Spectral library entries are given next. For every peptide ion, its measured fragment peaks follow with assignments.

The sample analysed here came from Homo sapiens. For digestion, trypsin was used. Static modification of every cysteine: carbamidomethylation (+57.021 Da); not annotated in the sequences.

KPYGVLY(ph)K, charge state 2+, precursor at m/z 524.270
```text
227.144   3
227.166   4
319.156   5
326.186   3
329.131   4
355.169   2
357.123   4
371.204   5 = b3-H2O+
390.149   4 = y2+
413.183   4
417.214   5 = int(PYGV)
417.238   5
426.182   7
429.216   7 = b4-NH3+
446.238   5 = b4+
460.218   18 = y7++
499.304   5
502.956   2
503.230   12 = y3+
505.234   7
506.747   3
506.780   5
513.211   9 = int(GVLY(ph))
515.443   2
516.319   10
517.310   7 = a5+
529.280   5
545.308   9 = b5+
577.238   4
593.255   6
603.287   3
607.319   4
612.388   3
630.398   3 = a6+
642.361   6
648.275   4
658.390   5 = b6+
658.418   6
658.438   3
659.315   44 = y5+
676.294   3
693.333   6
694.319   4
704.287   6
727.310   3
767.295   2
792.424   5
819.445   3
822.382   53 = y6+
822.413   3
824.427   2
824.447   4
832.381   3
839.472   5
884.430   2
901.425   14 = b7+
917.510   4
919.433   77 = y7+
919.472   9
920.560   6
933.420   5
935.376   3
1029.511   83
1047.538   100
```
Estimated probability: 99%